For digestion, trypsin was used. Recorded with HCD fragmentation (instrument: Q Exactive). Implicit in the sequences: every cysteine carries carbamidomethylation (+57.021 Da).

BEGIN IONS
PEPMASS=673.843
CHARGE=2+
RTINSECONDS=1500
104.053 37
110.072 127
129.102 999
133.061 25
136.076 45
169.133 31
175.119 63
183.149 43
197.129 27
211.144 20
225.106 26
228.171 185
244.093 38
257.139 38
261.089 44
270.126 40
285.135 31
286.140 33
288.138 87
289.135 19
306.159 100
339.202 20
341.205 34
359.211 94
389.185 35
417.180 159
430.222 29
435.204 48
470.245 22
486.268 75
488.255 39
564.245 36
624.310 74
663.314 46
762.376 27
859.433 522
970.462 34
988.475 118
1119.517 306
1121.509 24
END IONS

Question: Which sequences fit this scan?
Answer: VKMEPVVEEMR
Match probability: 0.99
Alternative assignments: none found

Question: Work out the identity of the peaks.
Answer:
104.05: imm(M)
169.13: int(PV-CO)
175.12: y1
197.13: int(PV)
211.14: b2-NH3
228.17: b2
261.09: int(ME)
289.14: y2-NH3
306.16: y2
341.21: b3-H2O
359.21: b3
389.19: int(KME)
430.22: y7(2+)
435.20: y3
470.25: b4-H2O
488.26: b4
564.25: y4
624.31: y10(2+)
663.31: y5
762.38: y6
859.43: y7
970.46: y8-H2O
988.48: y8
1119.52: y9

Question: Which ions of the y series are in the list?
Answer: y1, y2, y3, y4, y5, y6, y7, y8, y9 and y10.

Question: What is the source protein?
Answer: Apolipoprotein A-I (APOA1, B5XBH3), residues 159 to 169.

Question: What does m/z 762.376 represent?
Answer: The identity of the m/z 762.376 peak is y6: the last 6 residues (VVEEMR), charge 1+.

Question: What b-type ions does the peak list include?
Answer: b2, b3 and b4.